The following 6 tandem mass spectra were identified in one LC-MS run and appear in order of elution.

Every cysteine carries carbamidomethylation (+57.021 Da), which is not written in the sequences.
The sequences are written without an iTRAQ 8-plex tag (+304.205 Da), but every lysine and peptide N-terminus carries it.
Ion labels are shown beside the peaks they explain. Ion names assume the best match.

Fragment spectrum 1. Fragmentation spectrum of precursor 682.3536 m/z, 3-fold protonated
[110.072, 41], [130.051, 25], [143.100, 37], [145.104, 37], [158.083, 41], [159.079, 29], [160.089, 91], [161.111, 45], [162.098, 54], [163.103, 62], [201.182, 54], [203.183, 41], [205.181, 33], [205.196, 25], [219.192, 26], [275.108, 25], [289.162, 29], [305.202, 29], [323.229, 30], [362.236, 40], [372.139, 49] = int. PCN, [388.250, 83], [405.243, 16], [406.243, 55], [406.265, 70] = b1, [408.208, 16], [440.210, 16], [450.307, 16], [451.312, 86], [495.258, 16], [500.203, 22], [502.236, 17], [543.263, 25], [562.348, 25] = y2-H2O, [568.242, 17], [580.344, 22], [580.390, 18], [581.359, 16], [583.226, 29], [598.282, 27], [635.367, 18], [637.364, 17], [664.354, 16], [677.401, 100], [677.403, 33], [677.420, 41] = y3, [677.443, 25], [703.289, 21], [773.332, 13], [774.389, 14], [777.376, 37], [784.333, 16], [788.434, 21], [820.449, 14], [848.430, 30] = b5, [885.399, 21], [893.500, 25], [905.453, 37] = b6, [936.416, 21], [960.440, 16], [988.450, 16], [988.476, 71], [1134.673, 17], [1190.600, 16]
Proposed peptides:
1. TPCNAGTFSQPEK (prob. 99%)

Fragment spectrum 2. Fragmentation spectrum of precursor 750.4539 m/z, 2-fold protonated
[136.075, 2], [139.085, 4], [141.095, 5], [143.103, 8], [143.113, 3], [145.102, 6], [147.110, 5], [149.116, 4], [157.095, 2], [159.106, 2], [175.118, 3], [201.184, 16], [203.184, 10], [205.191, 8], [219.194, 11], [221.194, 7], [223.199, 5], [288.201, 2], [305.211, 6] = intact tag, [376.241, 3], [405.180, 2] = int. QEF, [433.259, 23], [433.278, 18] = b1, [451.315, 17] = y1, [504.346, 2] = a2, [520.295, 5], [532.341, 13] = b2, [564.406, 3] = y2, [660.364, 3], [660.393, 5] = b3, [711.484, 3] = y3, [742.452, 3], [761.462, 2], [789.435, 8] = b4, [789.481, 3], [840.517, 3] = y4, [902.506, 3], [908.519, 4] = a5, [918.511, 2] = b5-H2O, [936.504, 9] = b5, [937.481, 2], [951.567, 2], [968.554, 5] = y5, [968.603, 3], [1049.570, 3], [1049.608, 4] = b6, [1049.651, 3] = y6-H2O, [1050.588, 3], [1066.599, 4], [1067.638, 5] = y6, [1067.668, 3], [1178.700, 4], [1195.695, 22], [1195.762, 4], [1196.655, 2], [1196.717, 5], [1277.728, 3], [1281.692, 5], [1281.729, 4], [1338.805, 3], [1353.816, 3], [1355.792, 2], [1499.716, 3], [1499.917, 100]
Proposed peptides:
1. QVQEFLK (prob. 99%)

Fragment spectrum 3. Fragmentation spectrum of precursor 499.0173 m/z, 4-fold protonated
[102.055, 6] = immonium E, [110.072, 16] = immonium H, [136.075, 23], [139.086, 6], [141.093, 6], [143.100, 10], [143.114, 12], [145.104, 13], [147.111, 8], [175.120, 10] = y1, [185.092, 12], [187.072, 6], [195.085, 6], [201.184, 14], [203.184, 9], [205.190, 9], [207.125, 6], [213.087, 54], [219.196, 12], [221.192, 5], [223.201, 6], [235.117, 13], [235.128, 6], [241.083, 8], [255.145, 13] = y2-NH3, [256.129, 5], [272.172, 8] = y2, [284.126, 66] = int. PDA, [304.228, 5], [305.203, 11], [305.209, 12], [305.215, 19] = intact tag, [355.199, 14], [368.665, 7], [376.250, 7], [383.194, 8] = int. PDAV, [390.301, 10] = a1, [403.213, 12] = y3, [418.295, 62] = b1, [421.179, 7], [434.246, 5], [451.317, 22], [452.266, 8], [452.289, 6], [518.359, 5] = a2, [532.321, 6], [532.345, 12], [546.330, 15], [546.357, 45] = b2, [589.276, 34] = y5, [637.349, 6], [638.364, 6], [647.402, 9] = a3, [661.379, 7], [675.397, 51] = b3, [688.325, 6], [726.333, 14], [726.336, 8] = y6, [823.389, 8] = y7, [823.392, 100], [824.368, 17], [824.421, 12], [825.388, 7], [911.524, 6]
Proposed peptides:
1. LQELPDAVPHGEMPR (prob. 99%)

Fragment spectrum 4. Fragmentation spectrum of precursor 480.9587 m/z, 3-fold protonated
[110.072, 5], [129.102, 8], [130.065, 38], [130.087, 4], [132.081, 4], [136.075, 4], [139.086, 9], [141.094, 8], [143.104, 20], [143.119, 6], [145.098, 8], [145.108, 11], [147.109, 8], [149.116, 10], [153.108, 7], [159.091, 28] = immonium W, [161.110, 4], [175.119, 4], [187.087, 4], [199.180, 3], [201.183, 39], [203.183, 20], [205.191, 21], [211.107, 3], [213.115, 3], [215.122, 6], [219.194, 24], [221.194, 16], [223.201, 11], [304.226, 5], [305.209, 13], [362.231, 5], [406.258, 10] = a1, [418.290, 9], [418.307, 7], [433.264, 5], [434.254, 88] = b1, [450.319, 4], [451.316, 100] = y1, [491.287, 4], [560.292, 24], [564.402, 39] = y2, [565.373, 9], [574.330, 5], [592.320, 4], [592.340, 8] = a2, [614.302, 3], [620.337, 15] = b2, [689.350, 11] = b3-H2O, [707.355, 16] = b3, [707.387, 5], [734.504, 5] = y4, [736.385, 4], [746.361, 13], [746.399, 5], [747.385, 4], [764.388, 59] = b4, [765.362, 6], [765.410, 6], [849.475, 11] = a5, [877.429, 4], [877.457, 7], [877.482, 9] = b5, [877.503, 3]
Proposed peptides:
1. EWSGLLK (prob. 99%)

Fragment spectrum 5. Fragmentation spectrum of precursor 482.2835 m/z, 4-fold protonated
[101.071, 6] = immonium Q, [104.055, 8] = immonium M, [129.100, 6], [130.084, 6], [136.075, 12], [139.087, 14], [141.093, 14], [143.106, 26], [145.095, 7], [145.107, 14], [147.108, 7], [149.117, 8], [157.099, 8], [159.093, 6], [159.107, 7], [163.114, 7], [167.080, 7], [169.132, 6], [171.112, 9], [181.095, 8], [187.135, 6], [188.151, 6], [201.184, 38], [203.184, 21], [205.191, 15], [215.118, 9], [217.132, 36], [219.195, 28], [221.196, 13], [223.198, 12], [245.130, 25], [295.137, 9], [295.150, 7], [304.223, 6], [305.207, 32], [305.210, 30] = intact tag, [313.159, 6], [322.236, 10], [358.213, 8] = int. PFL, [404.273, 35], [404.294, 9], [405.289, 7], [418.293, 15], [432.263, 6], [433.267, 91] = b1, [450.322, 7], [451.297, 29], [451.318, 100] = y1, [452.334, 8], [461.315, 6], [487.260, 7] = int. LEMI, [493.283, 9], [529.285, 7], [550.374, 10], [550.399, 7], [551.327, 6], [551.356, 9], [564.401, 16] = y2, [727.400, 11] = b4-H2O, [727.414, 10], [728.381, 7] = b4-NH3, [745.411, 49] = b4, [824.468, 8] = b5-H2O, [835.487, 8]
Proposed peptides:
1. QPTNPFLEMIK (prob. 90%)

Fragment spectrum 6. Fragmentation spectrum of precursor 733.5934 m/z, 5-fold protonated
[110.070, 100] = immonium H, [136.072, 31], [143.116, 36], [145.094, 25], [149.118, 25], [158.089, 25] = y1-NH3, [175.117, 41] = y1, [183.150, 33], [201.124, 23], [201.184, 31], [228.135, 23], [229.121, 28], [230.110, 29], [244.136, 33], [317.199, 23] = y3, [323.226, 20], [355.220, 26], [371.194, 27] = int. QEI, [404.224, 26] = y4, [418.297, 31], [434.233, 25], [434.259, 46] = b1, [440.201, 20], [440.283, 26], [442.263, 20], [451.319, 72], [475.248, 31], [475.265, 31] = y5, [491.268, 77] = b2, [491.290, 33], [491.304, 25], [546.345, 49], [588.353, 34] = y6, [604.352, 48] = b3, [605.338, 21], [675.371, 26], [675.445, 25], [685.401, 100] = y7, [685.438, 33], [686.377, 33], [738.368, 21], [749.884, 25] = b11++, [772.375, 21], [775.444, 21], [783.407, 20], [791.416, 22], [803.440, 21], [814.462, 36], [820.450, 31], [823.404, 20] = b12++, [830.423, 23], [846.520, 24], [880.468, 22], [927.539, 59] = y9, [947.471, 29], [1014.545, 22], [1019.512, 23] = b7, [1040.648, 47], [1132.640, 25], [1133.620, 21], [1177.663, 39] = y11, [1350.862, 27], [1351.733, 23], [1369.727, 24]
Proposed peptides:
1. EGISQEALHTQM[Oxidation]LTAVQEISHLIEPLASAAR (prob. 90%)

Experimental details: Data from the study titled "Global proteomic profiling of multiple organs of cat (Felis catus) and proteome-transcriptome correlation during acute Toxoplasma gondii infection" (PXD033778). Species of origin: Felis catus. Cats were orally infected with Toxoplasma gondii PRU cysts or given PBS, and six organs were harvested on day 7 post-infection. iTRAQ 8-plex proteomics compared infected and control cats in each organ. Sample details: time: 7 days post-infection. Digestion enzyme: trypsin. Mass spectrometer: TripleTOF 5600.